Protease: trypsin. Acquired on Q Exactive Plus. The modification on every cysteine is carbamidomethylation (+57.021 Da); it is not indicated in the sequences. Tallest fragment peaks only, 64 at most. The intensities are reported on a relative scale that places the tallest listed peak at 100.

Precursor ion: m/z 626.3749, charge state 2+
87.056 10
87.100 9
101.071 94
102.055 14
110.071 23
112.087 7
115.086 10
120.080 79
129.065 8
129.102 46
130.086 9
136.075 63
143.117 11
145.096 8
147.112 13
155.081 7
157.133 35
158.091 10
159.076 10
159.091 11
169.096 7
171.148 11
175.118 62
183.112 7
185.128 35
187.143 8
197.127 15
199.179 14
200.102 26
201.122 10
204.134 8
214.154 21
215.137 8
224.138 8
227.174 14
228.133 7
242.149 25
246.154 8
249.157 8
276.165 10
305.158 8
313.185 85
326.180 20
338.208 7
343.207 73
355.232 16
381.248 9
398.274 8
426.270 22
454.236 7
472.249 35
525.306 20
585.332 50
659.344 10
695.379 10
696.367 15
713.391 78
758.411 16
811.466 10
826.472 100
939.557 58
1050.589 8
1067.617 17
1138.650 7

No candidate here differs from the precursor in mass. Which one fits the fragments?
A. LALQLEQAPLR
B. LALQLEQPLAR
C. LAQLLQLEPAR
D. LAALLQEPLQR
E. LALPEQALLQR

LAQLLQLEPAR, candidate C.

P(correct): 0.99
Fragment ions: imm(Q) (101.071), imm(E) (102.055), imm(R-NH3) (112.087), a2 (157.133), y1-NH3 (158.091), int. PA (169.096), y1 (175.118), b2 (185.128), int. LL-CO (199.179), int. AQ (200.102), int. QL-CO (214.154), int. LL (227.174), int. QL (242.149), y2 (246.154), b3 (313.185), y3-NH3 (326.180), y3 (343.207), int. QLL (355.232), a4 (398.274), b4 (426.270), y4-H2O (454.236), y4 (472.249), y9-H2O++ (525.306), y5 (585.332), y6-H2O (695.379), y6-NH3 (696.367), y6 (713.391), y7 (826.472), y8 (939.557), y9-NH3 (1050.589), y9 (1067.617), y10 (1138.650)